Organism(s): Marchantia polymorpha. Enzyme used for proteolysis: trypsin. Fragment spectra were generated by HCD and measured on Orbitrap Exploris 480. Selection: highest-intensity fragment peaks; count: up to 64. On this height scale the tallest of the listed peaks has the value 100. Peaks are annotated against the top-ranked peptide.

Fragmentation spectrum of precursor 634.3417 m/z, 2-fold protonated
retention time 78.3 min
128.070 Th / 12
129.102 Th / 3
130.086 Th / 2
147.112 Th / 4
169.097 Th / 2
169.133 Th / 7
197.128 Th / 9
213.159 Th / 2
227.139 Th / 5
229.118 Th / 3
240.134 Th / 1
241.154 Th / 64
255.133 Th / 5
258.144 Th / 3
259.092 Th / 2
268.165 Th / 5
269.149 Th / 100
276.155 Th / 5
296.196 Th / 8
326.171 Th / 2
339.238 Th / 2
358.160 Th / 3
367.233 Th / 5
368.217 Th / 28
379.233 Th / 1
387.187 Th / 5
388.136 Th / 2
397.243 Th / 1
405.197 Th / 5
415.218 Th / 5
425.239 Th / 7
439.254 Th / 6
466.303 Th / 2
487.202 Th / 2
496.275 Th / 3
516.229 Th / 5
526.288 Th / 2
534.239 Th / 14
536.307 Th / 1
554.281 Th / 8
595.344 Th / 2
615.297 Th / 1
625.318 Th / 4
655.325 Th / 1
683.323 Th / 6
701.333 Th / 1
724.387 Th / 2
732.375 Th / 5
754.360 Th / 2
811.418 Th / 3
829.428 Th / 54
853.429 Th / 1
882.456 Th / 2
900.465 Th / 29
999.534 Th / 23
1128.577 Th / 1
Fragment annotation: y1 +K at 147.112, y2 +E at 276.155, y3 +E at 405.197, y4 +E at 534.239, y6 +VV at 732.375, y7 +P at 829.428, y7^2 at 415.218, y8 +A at 900.465, y9 +V at 999.534, y10 +E at 1128.577, b2 +[Delta:H(2)C(2)]-LE at 269.149, b3 +V at 368.217, b4 +A at 439.254, b5 +P at 536.307, y1-H2O at 129.102, y1-NH3 at 130.086, y2-H2O at 258.144, y3-H2O at 387.187, y4-H2O at 516.229, y5-H2O at 615.297, y7-H2O at 811.418, y8-H2O at 882.456, a2 at 241.154, internal AP at 169.097, internal PV-CO at 169.133, internal PV at 197.128, internal EV at 229.118, internal EE at 259.092, internal VAP at 268.165, internal PVV at 296.196, internal VEE at 358.160, internal VAPV at 367.233, internal EEE at 388.136, internal PVVE at 425.239, internal VEEE at 487.202, internal PVVEE at 554.281, internal PVVEEE at 683.323
Possible peptides: {"[Delta:H(2)C(2)]-LEVAPVVEEEK": "probable, 90%"}
Modifications: an acetaldehyde adduct on the N-terminus | Theoretical neutral mass: 1266.6707 Da | Precursor error: -1.5 ppm | Share of listed intensity explained: 89% | Bond coverage: 9 of 10 | Taxon: Marchantia polymorpha | Precursor neutral mass: 1266.669 Da